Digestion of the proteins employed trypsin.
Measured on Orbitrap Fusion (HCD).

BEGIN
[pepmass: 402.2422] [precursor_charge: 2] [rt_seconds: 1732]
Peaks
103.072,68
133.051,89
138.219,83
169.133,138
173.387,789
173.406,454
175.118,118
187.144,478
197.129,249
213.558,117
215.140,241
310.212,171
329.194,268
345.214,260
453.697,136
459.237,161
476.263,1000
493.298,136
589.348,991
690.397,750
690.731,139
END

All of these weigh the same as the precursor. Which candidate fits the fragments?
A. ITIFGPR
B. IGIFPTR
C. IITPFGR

A fits best.

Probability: 99%
Assignments:
- y1, 175.118
- a2, 187.144
- b2-H2O, 197.129
- b2, 215.140
- b3-H2O, 310.212
- y3, 329.194
- y4-NH3, 459.237
- y4, 476.263
- y5, 589.348
- y6, 690.397